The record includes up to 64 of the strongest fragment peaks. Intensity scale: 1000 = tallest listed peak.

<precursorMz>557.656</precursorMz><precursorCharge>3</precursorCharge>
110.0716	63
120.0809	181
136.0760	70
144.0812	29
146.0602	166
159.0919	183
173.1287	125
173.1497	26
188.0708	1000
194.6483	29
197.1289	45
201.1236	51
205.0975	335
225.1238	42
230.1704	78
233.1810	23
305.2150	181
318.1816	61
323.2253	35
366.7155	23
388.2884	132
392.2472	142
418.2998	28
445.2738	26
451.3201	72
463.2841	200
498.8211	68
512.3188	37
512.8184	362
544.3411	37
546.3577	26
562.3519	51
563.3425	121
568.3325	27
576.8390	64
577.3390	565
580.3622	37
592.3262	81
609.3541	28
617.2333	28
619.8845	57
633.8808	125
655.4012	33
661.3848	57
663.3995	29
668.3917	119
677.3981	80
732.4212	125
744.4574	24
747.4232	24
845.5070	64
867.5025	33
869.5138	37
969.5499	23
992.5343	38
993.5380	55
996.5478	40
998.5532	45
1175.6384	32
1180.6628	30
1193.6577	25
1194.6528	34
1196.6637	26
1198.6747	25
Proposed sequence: (tmtpro)-SAEK(tmtpro)EISLW
Assignment confidence: confident, 99%
Modifications: a TMTpro tag on the N-terminus and a TMTpro tag on K4; Monoisotopic mass: 1669.9536 Da; Intensity explained: 41%; Cleavages seen: 8 of 8; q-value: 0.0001; Neutral mass: 1669.946 Da; Order not fixed by the main ion series: none
Peak identities: 159.09 is W immonium; 205.10 is y(1); 305.22 is whole tag; 318.18 is y(2); 392.25 is b(1); 445.27 is b(2)-H2O; 463.28 is b(2); 512.82 is b(4)++; 568.33 is b(5)-H2O++; 577.34 is b(5)++; 592.33 is b(3); 633.88 is b(6)++; 668.39 is b(7)-H2O++; 677.40 is b(7)++

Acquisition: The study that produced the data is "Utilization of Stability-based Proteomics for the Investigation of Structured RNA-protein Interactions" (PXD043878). The sample was obtained from Homo sapiens. Conditions of this sample: strain: LNCaP; material: nuclear lysate. Peptides were produced with trypsin as the protease. Peptides were fragmented with HCD and the spectra were recorded on Orbitrap Exploris 480.